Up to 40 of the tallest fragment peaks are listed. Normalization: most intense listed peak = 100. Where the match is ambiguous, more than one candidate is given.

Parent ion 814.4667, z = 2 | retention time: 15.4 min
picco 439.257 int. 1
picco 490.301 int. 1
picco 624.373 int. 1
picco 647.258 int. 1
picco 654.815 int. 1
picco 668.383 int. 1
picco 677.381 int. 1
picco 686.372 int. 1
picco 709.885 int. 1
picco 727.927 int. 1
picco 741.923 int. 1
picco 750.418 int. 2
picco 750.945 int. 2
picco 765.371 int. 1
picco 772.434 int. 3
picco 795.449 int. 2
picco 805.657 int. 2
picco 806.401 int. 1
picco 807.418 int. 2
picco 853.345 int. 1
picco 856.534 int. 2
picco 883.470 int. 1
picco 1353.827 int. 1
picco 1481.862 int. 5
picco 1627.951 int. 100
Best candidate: KKEEEKPAVVTIEK
How sure: 60%
Also possible: another sequence or form (40%)
Measured neutral mass: 1626.919 Da
Ions assigned:
picco 439.257 int. 1 (unknown)
picco 490.301 int. 1 (unknown)
picco 624.373 int. 1 (unknown)
picco 647.258 int. 1 (unknown)
picco 654.815 int. 1 (unknown)
picco 668.383 int. 1 (b12-NH3++)
picco 677.381 int. 1 (unknown)
picco 686.372 int. 1 (y12++)
picco 709.885 int. 1 (unknown)
picco 727.927 int. 1 (unknown)
picco 741.923 int. 1 (unknown)
picco 750.418 int. 2 (y13++)
picco 750.945 int. 2 (unknown)
picco 765.371 int. 1 (unknown)
picco 772.434 int. 3 (b6)
picco 795.449 int. 2 (unknown)
picco 805.657 int. 2 (unknown)
picco 806.401 int. 1 (unknown)
picco 807.418 int. 2 (unknown)
picco 853.345 int. 1 (unknown)
picco 856.534 int. 2 (unknown)
picco 883.470 int. 1 (unknown)
picco 1353.827 int. 1 (unknown)
picco 1481.862 int. 5 (unknown)
picco 1627.951 int. 100 (unknown)

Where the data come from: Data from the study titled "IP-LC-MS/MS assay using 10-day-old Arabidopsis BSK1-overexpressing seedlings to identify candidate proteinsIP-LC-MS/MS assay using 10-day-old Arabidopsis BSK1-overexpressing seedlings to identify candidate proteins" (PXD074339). Sample: Arabidopsis thaliana. The enzyme used for digestion was trypsin. MS2 spectra: CID, acquired on timsTOF Pro.